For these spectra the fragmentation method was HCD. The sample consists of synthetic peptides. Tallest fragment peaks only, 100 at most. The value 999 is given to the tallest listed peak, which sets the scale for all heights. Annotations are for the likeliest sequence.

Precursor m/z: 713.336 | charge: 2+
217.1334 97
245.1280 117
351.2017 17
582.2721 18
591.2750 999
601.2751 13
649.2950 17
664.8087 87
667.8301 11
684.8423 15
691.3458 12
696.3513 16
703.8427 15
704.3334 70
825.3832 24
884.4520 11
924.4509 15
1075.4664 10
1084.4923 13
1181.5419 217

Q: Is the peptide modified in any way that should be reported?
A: Yes, the following: carbamidomethylation on C4 and carbamidomethylation on C7.

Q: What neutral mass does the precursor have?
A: First m/z − 1.00728, then × 2: 1424.657 Da.

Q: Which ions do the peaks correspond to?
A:
351.2017	y3 +GFK
696.3513	y6 +C[Carbamidomethyl]GK
825.3832	y7 +E
924.4509	y8 +V
1084.4923	y9 +C[Carbamidomethyl]
1181.5419	y10 +P
591.2750	y10++
664.8087	y11++ +F
245.1280	b2 +PF
601.2751	b5 +PC[Carbamidomethyl]V
1075.4664	b9
582.2721	y10-H2O++
217.1334	a2
704.3334	precursor-H2O++

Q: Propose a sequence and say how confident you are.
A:
1) PFPC[Carbamidomethyl]VEC[Carbamidomethyl]GKGFK (0.99)

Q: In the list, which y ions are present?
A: y3, y6, y7, y8, y9, y10 and y11.

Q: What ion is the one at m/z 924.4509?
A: For m/z 924.4509, the assignment is y8: the last 8 residues (VECGKGFK), charge 1+.

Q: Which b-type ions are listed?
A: b2, b5 and b9.

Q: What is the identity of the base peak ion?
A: Identity of m/z 591.2750: y10++ - the last 10 residues (PCVECGKGFK), charge 2+.